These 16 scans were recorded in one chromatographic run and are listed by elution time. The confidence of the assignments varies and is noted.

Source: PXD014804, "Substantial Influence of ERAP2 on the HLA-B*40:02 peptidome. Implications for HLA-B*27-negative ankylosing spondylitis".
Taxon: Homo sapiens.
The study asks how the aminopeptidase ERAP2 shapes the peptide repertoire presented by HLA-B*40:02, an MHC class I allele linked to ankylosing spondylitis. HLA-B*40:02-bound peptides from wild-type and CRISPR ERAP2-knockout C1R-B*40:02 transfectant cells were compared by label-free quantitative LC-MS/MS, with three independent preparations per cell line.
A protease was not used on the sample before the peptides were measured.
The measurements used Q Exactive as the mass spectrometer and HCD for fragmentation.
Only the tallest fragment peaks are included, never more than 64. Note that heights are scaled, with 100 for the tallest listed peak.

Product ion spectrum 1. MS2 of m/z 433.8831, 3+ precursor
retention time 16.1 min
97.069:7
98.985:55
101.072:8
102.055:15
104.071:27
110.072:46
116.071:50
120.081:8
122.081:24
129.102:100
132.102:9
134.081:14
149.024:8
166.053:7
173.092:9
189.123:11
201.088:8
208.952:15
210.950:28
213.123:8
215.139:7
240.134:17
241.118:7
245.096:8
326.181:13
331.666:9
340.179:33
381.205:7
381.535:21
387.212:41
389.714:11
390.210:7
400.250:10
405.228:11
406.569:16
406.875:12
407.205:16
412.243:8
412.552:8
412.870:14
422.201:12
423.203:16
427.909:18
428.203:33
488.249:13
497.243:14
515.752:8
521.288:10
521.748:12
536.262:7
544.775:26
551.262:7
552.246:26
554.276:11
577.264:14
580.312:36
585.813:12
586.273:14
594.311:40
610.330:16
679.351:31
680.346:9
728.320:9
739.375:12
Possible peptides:
#1 KEFNTKETRM[Oxidation] (confidence 99%)
Elemental formula: C54H90N16O19S
Theoretical neutral mass: 1298.6289 Da
Explained intensity: 19%
Bond coverage: 6 of 9
Protein match: Zinc finger protein 638 (ZNF638, Q14966)
Order taken from the database: F3-T5, T8-R9
Fragment matches: 166.053 y1 +M[Oxidation], 423.203 y3 +TR, 552.246 y4 +E, 680.346 y5 +K, 521.748 y8^2 +FNT, 586.273 y9^2 +E, 488.249 y4-64, 331.666 y5-18^2, 554.276 y9-64^2, 577.264 y9-18^2, 240.134 b2-18, 241.118 b2-17, 412.552 prec-64^3, 428.203 prec-17^3, 102.055 imm. E, 120.081 imm. F

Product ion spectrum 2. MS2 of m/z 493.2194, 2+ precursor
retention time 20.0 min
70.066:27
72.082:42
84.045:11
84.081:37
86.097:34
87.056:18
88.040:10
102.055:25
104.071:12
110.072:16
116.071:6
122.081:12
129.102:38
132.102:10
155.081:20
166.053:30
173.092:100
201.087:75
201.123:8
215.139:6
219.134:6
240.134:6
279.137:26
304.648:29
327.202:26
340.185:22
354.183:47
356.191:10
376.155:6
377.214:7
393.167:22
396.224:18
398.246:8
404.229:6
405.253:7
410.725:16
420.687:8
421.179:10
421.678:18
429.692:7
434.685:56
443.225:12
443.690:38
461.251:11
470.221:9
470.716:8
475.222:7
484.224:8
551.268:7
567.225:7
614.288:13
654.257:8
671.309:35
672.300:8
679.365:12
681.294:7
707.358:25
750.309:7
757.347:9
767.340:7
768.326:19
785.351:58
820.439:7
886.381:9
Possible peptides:
#1 AENGGNSHSL (confidence 99%)
Elemental formula: C38H60N14O17
Theoretical neutral mass: 984.4261 Da
Explained intensity: 39%
Bond coverage: 8 of 9
Protein match: Elongator complex protein 4 (ELP4, Q96EB1)
Order taken from the database: A1-E2
Fragment matches: 132.102 y1 +L, 219.134 y2 +S, 356.191 y3 +H, 443.225 y4 +S, 279.137 y5^2 +N, 614.288 y6 +G, 671.309 y7 +G, 785.351 y8 +N, 201.087 b2 +AE, 201.123 y2-18, 767.340 y8-18, 768.326 y8-17, 173.092 a2, 84.045 imm. E-18, 86.097 imm. L/I, 87.056 imm. N, 102.055 imm. E, 110.072 imm. H

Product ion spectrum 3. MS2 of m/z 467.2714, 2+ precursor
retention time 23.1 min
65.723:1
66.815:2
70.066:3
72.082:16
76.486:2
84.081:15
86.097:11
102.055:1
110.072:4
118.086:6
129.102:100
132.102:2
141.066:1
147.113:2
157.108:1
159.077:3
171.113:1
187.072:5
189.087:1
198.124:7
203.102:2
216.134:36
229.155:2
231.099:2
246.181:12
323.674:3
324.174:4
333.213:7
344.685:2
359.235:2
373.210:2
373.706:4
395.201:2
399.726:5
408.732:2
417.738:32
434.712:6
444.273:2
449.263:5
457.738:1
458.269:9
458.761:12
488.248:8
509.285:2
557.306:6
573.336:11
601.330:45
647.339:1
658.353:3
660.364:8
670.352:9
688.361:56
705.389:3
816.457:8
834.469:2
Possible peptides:
#1 RETTISKV (confidence 98%)
Elemental formula: C39H72N12O14
Theoretical neutral mass: 932.5291 Da
Explained intensity: 59%
Bond coverage: 4 of 7
Protein match: WD repeat-containing protein 3 (WDR3, Q9UNX4)
Order taken from the database: R1-T4
Fragment matches: 118.086 y1 +V, 246.181 y2 +K, 333.213 y3 +S, 488.248 b4, 601.330 b5 +I, 688.361 b6 +S, 344.685 b6^2, 816.457 b7 +K, 408.732 b7^2, 229.155 y2-17, 670.352 b6-18, 399.726 b7-18^2, 573.336 a5, 660.364 a6, 458.269 prec-18^2, 458.761 prec-17^2, 198.124 int(SK-18), 203.102 int(TT), 216.134 int(SK), 231.099 int(ET), 72.082 imm. V, 84.081 imm. K-17, 86.097 imm. L/I, 102.055 imm. E

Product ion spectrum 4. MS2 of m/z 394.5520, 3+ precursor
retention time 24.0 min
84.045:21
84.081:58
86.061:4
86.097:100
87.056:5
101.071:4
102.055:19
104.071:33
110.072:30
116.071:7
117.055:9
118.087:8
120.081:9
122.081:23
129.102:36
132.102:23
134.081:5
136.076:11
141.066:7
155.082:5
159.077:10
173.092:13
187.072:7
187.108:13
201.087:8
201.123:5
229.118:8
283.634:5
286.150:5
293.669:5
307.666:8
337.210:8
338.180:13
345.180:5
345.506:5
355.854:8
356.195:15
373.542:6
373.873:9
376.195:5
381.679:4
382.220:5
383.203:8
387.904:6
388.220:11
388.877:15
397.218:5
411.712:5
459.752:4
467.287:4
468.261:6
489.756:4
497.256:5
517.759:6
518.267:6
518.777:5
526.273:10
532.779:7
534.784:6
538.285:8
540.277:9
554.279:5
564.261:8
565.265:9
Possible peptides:
#1 KEYHIKHNI (confidence 85%)
Elemental formula: C54H84N16O14
Theoretical neutral mass: 1180.6353 Da
Explained intensity: 42%
Bond coverage: 2 of 8
Protein match: Histone acetyltransferase KAT2A (KAT2A, Q92830)
Order taken from the database: K1-K6, H7-N8
Fragment matches: 132.102 y1 +I, 383.203 y3 +HN, 229.118 y2-17, 518.267 y8-18^2, 459.752 b7-18^2, 388.877 prec-17^3, 84.045 imm. E-18, 84.081 imm. K-17, 86.097 imm. L/I, 87.056 imm. N, 102.055 imm. E, 110.072 imm. H, 136.076 imm. Y

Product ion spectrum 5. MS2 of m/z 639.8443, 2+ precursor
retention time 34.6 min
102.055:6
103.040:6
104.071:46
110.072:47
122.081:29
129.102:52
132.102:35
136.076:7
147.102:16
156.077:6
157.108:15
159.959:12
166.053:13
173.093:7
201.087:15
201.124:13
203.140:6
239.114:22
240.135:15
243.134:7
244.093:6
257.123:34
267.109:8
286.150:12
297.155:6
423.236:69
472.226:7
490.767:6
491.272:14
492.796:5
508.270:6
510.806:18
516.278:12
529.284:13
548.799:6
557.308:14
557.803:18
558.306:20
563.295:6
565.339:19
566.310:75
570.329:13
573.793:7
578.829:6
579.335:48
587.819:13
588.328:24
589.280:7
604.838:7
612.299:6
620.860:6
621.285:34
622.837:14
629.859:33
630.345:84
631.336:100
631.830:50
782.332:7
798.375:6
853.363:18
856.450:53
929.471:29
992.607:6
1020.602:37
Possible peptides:
#1 REKEIAETRF (confidence 75%)
Fragment matches: 423.236 y3 +TRF, 286.150 b2 +RE, 856.450 b7, 557.308 b9^2 +TR, 548.799 b9-17^2, 631.336 prec-17^2, 102.055 imm. E

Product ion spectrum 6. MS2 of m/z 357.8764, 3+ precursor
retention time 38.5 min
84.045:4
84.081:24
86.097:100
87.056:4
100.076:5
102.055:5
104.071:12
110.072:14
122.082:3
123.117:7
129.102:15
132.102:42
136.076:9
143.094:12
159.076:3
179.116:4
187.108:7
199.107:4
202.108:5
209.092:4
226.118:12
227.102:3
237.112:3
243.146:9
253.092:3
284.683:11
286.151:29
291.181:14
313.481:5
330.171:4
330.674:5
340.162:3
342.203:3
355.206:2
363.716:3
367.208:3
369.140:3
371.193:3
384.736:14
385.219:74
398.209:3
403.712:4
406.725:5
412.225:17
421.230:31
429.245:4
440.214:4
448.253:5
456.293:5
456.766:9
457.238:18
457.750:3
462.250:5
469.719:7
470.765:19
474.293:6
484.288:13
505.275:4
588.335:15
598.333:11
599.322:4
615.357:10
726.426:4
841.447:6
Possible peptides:
#1 REVVNKDVL (confidence 99%)
Elemental formula: C46H82N14O15
Theoretical neutral mass: 1070.6084 Da
Explained intensity: 66%
Bond coverage: 7 of 8
Protein match: DNA replication licensing factor MCM7 (MCM7, P33993)
Order taken from the database: R1-E2
Fragment matches: 132.102 y1 +L, 474.293 y4 +KDV, 588.335 y5 +N, 286.151 b2 +RE, 385.219 b3 +V, 484.288 b4 +V, 598.333 b5 +N, 726.426 b6 +K, 363.716 b6^2, 841.447 b7 +D, 421.230 b7^2, 470.765 b8^2 +V, 384.736 y7-18^2, 367.208 b3-18, 355.206 b6-17^2, 412.225 b7-18^2, 462.250 b8-17^2, 456.293 a4, 243.146 int(NK), 457.238 int(VNKD), 84.045 imm. E-18, 84.081 imm. K-17, 86.097 imm. L/I, 87.056 imm. N, 102.055 imm. E

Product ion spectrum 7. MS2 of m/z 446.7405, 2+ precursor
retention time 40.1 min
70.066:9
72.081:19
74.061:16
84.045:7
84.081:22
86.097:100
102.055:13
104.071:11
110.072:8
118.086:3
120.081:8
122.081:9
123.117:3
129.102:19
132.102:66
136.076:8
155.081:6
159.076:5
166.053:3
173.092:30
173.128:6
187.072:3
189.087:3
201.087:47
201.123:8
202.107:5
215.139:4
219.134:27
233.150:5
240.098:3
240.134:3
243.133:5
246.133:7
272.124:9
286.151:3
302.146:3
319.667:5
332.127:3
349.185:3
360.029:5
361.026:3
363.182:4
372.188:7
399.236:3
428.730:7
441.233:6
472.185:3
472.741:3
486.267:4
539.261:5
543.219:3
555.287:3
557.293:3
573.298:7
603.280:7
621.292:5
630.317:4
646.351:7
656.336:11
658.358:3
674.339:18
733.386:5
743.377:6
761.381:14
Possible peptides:
#1 RELSSTSL (confidence 99%)
Elemental formula: C36H65N11O15
Theoretical neutral mass: 891.4662 Da
Explained intensity: 46%
Bond coverage: 6 of 7
Protein match: A-kinase anchor protein 11 (AKAP11, Q9UKA4)
Order taken from the database: R1-E2
Fragment matches: 132.102 y1 +L, 219.134 y2 +S, 286.151 b2 +RE, 399.236 b3 +L, 486.267 b4 +S, 573.298 b5 +S, 761.381 b7 +TS, 201.123 y2-18, 555.287 b5-18, 656.336 b6-18, 372.188 b7-18^2, 733.386 a7, 189.087 int(ST), 215.139 int(EL-28), 243.133 int(EL), 74.061 imm. T, 84.045 imm. E-18, 86.097 imm. L/I, 102.055 imm. E

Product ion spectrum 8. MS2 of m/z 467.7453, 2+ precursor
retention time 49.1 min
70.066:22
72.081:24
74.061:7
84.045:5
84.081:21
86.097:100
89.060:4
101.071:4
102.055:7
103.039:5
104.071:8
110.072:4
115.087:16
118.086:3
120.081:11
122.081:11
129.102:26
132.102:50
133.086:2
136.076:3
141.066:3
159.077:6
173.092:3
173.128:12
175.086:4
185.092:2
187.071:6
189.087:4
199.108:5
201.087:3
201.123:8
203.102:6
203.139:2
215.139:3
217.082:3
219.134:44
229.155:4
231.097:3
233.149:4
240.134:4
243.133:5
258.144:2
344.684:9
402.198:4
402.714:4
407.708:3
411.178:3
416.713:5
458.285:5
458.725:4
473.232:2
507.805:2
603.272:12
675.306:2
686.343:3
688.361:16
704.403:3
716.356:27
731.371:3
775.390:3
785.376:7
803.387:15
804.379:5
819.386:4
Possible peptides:
#1 TERESISL (confidence 99%)
Elemental formula: C38H67N11O16
Theoretical neutral mass: 933.4767 Da
Explained intensity: 52%
Bond coverage: 4 of 7
Protein match: Retroelement silencing factor 1 (RESF1, Q9HCM1)
Order taken from the database: T1-E2, R3-S5
Fragment matches: 132.102 y1 +L, 219.134 y2 +S, 231.097 b2 +TE, 603.272 b5 +RES, 716.356 b6 +I, 803.387 b7 +S, 402.198 b7^2, 201.123 y2-18, 785.376 b7-18, 74.061 a1, 203.102 a2, 688.361 a6, 775.390 a7, 189.087 int(ES-28), 217.082 int(ES), 84.045 imm. E-18, 86.097 imm. L/I, 102.055 imm. E

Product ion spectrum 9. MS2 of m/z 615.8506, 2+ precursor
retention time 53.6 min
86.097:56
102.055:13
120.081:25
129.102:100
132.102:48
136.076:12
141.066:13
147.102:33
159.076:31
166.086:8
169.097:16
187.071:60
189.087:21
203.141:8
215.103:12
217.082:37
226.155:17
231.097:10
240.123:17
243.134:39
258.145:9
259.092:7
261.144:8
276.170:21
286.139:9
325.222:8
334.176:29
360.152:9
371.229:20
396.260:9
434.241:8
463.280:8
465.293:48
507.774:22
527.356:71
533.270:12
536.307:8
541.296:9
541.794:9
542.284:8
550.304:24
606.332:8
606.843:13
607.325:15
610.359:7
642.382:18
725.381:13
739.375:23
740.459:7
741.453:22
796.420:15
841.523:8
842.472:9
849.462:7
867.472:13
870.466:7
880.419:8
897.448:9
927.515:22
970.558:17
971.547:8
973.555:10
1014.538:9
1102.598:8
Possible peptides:
#1 KEIKQLTEEL (confidence 95%)
#2 KEIQKLETEL (confidence 5%)
The fragments do not clearly separate these candidates.
Elemental formula: C54H95N13O19
Theoretical neutral mass: 1229.6867 Da
Explained intensity: 25%
Bond coverage: 6 of 9
Protein match: Basic leucine zipper transcriptional factor ATF-like (BATF, Q16520)
Order taken from the database: K4-L6, T7-E8
Fragment matches (first sequence): 132.102 y1 +L, 261.144 y2 +E, 973.555 y8, 1102.598 y9 +E, 258.145 b2 +KE, 371.229 b3 +I, 740.459 b6 +KQL, 970.558 b8 +TE, 550.304 b9^2 +E, 243.134 y2-18, 610.359 b5-17, 541.296 b9-18^2, 541.794 b9-17^2, 606.843 prec-18^2, 86.097 imm. L/I, 102.055 imm. E

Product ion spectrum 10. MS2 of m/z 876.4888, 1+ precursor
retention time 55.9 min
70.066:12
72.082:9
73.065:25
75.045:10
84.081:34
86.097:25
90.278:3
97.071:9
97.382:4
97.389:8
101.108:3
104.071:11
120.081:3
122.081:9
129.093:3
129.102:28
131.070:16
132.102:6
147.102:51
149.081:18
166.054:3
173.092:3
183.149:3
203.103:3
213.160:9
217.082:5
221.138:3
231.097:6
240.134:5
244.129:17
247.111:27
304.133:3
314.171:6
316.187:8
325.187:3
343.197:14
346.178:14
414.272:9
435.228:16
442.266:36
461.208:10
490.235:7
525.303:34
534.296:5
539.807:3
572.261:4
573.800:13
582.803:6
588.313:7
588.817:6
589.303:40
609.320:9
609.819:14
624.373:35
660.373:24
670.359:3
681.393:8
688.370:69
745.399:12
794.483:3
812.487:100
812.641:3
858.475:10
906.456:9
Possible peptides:
#1 KDVVM[Oxidation]VGL (confidence 99%)
Elemental formula: C38H69N9O12S
Theoretical neutral mass: 875.4786 Da
Explained intensity: 59%
Bond coverage: 6 of 7
Protein match: Condensin-2 complex subunit G2 (NCAPG2, Q86XI2)
Order taken from the database: K1-D2
Fragment matches: 132.102 y1 +L, 435.228 y4 +M[Oxidation]VG, 534.296 y5 +V, 244.129 b2 +KD, 343.197 b3 +V, 442.266 b4 +V, 589.303 b5 +M[Oxidation], 688.370 b6 +V, 745.399 b7 +G, 525.303 b5-64, 624.373 b6-64, 670.359 b6-18, 681.393 b7-64, 101.108 a1, 414.272 a4, 660.373 a6, 812.487 prec-64, 858.475 prec-18, 304.133 int(M[Oxidation]VG), 314.171 int(DVV), 346.178 int(VVM[Oxidation]), 461.208 int(DVVM[Oxidation]), 72.082 imm. V, 84.081 imm. K-17, 86.097 imm. L/I

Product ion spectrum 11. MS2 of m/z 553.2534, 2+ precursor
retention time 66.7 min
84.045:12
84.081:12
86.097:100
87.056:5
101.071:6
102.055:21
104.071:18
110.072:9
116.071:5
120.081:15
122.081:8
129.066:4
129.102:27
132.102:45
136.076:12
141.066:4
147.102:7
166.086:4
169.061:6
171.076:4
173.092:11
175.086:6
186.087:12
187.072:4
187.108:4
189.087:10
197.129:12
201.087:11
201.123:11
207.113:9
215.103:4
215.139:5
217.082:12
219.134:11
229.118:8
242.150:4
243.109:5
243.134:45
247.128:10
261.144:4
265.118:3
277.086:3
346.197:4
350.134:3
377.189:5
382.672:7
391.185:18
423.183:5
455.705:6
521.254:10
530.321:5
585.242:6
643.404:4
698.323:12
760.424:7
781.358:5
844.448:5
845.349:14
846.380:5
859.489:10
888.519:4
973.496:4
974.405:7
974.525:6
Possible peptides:
#1 GQFHDLM[Oxidation]EL (confidence 99%)
Elemental formula: C48H72N12O16S
Theoretical neutral mass: 1104.4910 Da
Explained intensity: 51%
Bond coverage: 5 of 8
Order taken from the database: G1-Q2, F3-D5
Fragment matches: 132.102 y1 +L, 261.144 y2 +E, 186.087 b2 +GQ, 585.242 b5 +FHD, 698.323 b6 +L, 423.183 b7^2 +M[Oxidation], 974.405 b8 +E, 243.134 y2-18, 169.061 b2-17, 781.358 b7-64, 521.254 prec-64^2, 201.123 int(DL-28), 229.118 int(DL), 277.086 int(M[Oxidation]E), 84.045 imm. E-18, 86.097 imm. L/I, 101.071 imm. Q, 102.055 imm. E, 110.072 imm. H, 120.081 imm. F

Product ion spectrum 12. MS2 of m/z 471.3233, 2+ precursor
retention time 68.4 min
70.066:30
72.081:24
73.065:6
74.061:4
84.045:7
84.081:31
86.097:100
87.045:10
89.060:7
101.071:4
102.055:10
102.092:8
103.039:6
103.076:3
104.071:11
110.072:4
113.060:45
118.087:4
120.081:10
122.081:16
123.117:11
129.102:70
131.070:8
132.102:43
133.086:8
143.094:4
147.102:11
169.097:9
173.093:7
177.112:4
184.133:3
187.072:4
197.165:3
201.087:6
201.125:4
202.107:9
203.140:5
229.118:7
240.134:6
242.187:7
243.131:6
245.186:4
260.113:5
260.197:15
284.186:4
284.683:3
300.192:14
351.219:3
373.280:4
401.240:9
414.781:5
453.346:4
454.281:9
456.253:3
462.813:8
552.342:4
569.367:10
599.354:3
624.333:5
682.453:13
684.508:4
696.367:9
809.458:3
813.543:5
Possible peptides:
#1 KEVLVIKL (confidence 99%)
Elemental formula: C45H84N10O11
Theoretical neutral mass: 940.6321 Da
Explained intensity: 40%
Bond coverage: 5 of 7
Protein match: SWI/SNF-related matrix-associated actin-dependent regulator of chromatin subfamily A containing DEAD/H box 1 (SMARCAD1, Q9H4L7)
Order taken from the database: V3-V5
Fragment matches: 132.102 y1 +L, 260.197 y2 +K, 373.280 y3 +I, 684.508 y6 +VLV, 813.543 y7 +E, 569.367 b5, 682.453 b6 +I, 242.187 y2-18, 240.134 b2-18, 552.342 b5-17, 462.813 prec-17^2, 72.081 imm. V, 84.045 imm. E-18, 84.081 imm. K-17, 86.097 imm. L/I, 102.055 imm. E

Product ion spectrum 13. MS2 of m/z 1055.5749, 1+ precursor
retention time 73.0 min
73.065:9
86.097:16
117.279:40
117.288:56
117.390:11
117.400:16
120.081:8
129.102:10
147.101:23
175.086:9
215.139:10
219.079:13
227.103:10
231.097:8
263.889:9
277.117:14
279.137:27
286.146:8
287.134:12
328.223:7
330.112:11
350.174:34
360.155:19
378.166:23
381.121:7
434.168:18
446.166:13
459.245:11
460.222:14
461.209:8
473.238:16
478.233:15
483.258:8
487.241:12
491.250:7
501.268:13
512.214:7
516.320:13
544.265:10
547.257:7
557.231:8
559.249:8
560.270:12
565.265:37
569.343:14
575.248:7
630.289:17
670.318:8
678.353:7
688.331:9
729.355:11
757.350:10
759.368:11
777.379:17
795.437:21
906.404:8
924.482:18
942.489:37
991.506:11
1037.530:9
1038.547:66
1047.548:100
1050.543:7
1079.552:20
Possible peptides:
#1 RELGLPEEL (confidence 90%)
Elemental formula: C46H78N12O16
Theoretical neutral mass: 1054.5659 Da
Explained intensity: 14%
Bond coverage: 3 of 8
Protein match: GMP synthase [glutamine-hydrolyzing] (GMPS, P49915)
Order taken from the database: R1-L5, P6-E7
Fragment matches: 487.241 y4, 569.343 b5, 795.437 b7 +PE, 924.482 b8 +E, 1038.547 prec-17, 86.097 imm. L/I

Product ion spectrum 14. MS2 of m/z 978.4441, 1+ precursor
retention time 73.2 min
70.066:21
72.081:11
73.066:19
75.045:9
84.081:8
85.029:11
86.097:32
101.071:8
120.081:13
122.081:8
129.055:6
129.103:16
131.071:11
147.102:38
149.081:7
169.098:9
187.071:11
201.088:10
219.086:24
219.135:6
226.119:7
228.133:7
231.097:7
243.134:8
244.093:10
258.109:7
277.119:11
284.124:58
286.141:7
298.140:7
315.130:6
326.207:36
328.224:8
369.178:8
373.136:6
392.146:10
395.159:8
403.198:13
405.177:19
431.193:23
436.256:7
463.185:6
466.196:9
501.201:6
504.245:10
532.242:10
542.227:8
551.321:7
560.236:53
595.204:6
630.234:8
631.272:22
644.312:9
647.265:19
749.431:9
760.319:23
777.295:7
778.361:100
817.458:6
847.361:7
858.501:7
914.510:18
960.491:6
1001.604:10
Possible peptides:
#1 AEPADFESL (confidence 99%)
Elemental formula: C43H63N9O17
Theoretical neutral mass: 977.4342 Da
Explained intensity: 46%
Bond coverage: 6 of 8
Protein match: Probable ATP-dependent RNA helicase DDX20 (DDX20, Q9UHI6)
Order taken from the database: A1-E2, D5-F6
Fragment matches: 219.135 y2 +SL, 778.361 y7, 201.088 b2 +AE, 298.140 b3 +P, 369.178 b4 +A, 631.272 b6 +DF, 760.319 b7 +E, 847.361 b8 +S, 466.196 b5-18, 284.124 int(PAD), 392.146 int(DFE), 431.193 int(PADF), 463.185 int(ADFE), 560.236 int(PADFE), 647.265 int(PADFES), 70.066 imm. P, 86.097 imm. L/I, 120.081 imm. F

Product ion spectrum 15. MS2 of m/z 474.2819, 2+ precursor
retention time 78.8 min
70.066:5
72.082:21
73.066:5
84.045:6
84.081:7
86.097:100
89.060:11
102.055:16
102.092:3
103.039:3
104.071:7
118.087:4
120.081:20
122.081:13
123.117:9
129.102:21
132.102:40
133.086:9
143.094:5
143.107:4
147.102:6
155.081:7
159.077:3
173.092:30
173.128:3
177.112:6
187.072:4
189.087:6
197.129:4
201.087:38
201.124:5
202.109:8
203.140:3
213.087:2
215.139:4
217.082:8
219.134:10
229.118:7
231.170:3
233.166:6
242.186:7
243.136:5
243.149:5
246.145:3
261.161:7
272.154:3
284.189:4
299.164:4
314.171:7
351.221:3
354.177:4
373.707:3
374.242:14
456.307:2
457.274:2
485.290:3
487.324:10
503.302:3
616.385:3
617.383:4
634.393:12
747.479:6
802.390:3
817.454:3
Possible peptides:
#1 AEIFLKNL (confidence 99%)
Elemental formula: C45H74N10O12
Theoretical neutral mass: 946.5488 Da
Explained intensity: 59%
Bond coverage: 6 of 7
Protein match: Cystathionine gamma-lyase (CTH, P32929)
Order taken from the database: A1-E2
Fragment matches: 132.102 y1 +L, 246.145 y2 +N, 374.242 y3 +K, 487.324 y4 +L, 634.393 y5 +F, 747.479 y6 +I, 201.087 b2 +AE, 314.171 b3 +I, 229.118 y2-17, 173.092 a2, 215.139 int(EI-28), 233.166 int(IF-28), 242.186 int(LK), 243.136 int(EI), 261.161 int(IF), 503.302 int(FLKN), 84.045 imm. E-18, 84.081 imm. K-17, 86.097 imm. L/I, 102.055 imm. E, 120.081 imm. F

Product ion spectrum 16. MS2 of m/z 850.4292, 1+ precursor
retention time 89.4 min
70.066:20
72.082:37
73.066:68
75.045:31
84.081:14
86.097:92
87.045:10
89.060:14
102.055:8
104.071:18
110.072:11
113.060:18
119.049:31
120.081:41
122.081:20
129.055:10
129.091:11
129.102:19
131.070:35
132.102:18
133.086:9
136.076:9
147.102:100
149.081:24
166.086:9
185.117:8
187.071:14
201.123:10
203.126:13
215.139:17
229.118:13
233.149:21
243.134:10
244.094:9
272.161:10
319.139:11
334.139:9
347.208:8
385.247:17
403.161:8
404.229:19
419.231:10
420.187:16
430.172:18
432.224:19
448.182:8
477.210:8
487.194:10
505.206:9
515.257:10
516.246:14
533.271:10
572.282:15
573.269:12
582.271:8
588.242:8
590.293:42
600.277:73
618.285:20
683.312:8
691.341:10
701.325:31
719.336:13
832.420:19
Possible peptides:
#1 GEGGFGLTL (confidence 99%)
Elemental formula: C38H59N9O13
Theoretical neutral mass: 849.4232 Da
Explained intensity: 43%
Bond coverage: 6 of 8
Protein match: Rhophilin-1 (RHPN1, Q8TCX5)
Order taken from the database: G1-E2, G4-F5
Fragment matches: 132.102 y1 +L, 233.149 y2 +T, 187.071 b2 +GE, 244.094 b3 +G, 448.182 b5 +GF, 505.206 b6 +G, 618.285 b7 +L, 719.336 b8 +T, 215.139 y2-18, 385.247 y4-18, 430.172 b5-18, 487.194 b6-18, 600.277 b7-18, 701.325 b8-18, 420.187 a5, 477.210 a6, 590.293 a7, 691.341 a8, 832.420 prec-18, 272.161 int(GLT), 319.139 int(GGFG), 419.231 int(FGLT), 86.097 imm. L/I, 102.055 imm. E, 120.081 imm. F